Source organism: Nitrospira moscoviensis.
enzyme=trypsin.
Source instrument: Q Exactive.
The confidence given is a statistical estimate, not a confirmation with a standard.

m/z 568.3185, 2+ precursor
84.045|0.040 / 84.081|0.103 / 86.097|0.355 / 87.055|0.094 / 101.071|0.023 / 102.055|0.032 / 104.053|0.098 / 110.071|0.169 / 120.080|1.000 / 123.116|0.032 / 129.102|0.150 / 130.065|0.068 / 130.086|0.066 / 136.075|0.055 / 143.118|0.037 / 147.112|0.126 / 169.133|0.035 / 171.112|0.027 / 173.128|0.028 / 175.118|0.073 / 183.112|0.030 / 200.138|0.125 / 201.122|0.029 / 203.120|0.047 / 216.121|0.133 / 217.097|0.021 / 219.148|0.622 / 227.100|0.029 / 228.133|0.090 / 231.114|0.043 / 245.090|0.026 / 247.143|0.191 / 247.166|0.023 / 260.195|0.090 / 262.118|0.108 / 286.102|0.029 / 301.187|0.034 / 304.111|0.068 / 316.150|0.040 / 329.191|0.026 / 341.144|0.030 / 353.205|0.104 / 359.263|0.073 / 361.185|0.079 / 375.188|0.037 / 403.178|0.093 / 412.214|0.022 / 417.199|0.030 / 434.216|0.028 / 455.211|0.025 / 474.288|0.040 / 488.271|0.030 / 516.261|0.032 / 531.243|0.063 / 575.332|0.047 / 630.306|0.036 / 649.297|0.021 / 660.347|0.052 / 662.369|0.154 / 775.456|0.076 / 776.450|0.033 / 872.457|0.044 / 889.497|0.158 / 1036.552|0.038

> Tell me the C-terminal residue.
Lysine, i.e. K.

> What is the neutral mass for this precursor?
A neutral mass of 1134.622 Da follows from (m/z − 1.00728) × 2.

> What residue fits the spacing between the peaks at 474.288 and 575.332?
Gap: 101.044 | Match: threonine (T) | Residue mass: 101.048

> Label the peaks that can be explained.
y1 +K: 147.112
y2 +I: 260.195
y3 +V: 359.263
y4 +D: 474.288
y5 +T: 575.332
y6 +S: 662.369
y7 +L: 775.456
y8 +N: 889.497
y9 +F: 1036.552
b2 +VF: 247.143
b3 +N: 361.185
y1-H2O: 129.102
y1-NH3: 130.086
a2: 219.148
int LS-CO: 173.128
int LS-H2O: 183.112
int NL-CO: 200.138
int LS: 201.122
int NL: 228.133
int FN: 262.118
int STD-H2O: 286.102
int STD: 304.111
int TDV: 316.150
int STDV: 403.178
int LSTD: 417.199
imm(K-NH3): 84.081
imm(L/I): 86.097
imm(N): 87.055
imm(F): 120.080

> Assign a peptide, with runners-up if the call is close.
1. VFNLSTDVIK 0.99